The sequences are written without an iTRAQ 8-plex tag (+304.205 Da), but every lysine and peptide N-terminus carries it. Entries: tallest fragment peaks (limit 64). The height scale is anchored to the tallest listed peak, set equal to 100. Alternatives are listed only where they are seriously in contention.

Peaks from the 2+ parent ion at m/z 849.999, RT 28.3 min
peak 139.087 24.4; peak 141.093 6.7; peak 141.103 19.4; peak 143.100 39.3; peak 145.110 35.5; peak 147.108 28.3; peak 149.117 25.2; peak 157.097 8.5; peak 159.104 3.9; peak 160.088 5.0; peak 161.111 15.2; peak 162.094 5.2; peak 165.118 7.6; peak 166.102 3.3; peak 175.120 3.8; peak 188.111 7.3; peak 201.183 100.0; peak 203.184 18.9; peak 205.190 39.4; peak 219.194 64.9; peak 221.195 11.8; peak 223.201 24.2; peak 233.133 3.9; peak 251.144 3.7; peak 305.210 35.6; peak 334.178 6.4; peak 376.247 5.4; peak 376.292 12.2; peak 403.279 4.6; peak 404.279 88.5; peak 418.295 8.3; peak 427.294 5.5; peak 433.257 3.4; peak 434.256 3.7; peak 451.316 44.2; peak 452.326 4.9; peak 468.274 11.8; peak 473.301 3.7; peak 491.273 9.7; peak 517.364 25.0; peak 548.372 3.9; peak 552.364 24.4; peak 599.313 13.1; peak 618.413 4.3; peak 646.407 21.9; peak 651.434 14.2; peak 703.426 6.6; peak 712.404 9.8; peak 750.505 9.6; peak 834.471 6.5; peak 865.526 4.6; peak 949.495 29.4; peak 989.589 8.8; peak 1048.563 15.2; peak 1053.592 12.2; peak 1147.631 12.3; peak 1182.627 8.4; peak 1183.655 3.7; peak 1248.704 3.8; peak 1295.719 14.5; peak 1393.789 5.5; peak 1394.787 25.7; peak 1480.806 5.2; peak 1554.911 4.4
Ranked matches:
1. VLEGMDVVTK (confidence 99%)
Modifications: only the fixed ones | Molecular formula: C61[13C]14H131N17[15N]2O22S | Source protein: Peptidyl-prolyl cis-trans isomerase (A0A3Q1EUS0) | Residues: 172-181 | Species: Acanthochromis polyacanthus | Residues whose order the peaks leave open: none
Peaks accounted for:
peak 139.087 24.4 [?]; peak 141.093 6.7 [?]; peak 141.103 19.4 [?]; peak 143.100 39.3 [?]; peak 145.110 35.5 [?]; peak 147.108 28.3 [?]; peak 149.117 25.2 [?]; peak 157.097 8.5 [?]; peak 159.104 3.9 [?]; peak 160.088 5.0 [?]; peak 161.111 15.2 [?]; peak 162.094 5.2 [?]; peak 165.118 7.6 [?]; peak 166.102 3.3 [?]; peak 175.120 3.8 [?]; peak 188.111 7.3 [?]; peak 201.183 100.0 [?]; peak 203.184 18.9 [?]; peak 205.190 39.4 [?]; peak 219.194 64.9 [?]; peak 221.195 11.8 [?]; peak 223.201 24.2 [?]; peak 233.133 3.9 [?]; peak 251.144 3.7 [?]; peak 305.210 35.6 [cleaved tag]; peak 334.178 6.4 [?]; peak 376.247 5.4 [?]; peak 376.292 12.2 [?]; peak 403.279 4.6 [?]; peak 404.279 88.5 [b1]; peak 418.295 8.3 [?]; peak 427.294 5.5 [?]; peak 433.257 3.4 [?]; peak 434.256 3.7 [?]; peak 451.316 44.2 [y1]; peak 452.326 4.9 [?]; peak 468.274 11.8 [?]; peak 473.301 3.7 [?]; peak 491.273 9.7 [?]; peak 517.364 25.0 [b2]; peak 548.372 3.9 [?]; peak 552.364 24.4 [y2]; peak 599.313 13.1 [?]; peak 618.413 4.3 [a3]; peak 646.407 21.9 [b3]; peak 651.434 14.2 [y3]; peak 703.426 6.6 [b4]; peak 712.404 9.8 [?]; peak 750.505 9.6 [y4]; peak 834.471 6.5 [b5]; peak 865.526 4.6 [y5]; peak 949.495 29.4 [b6]; peak 989.589 8.8 [?]; peak 1048.563 15.2 [b7]; peak 1053.592 12.2 [y7]; peak 1147.631 12.3 [b8]; peak 1182.627 8.4 [y8]; peak 1183.655 3.7 [?]; peak 1248.704 3.8 [?]; peak 1295.719 14.5 [y9]; peak 1393.789 5.5 [?]; peak 1394.787 25.7 [?]; peak 1480.806 5.2 [?]; peak 1554.911 4.4 [?]

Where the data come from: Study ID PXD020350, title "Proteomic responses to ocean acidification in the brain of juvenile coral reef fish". The biological material was derived from Acanthochromis polyacanthus. Sample conditions: material: whole brain; time: juvenile, 5 weeks old; extract: protein, tryptic peptides, SCX fractionated; mixed channels: control and elevated CO2 (short-term, long-term, inter-generational) for sensitive and tolerant parental phenotypes. Proteins were subjected to digestion with trypsin. Instrument = Q Exactive HF.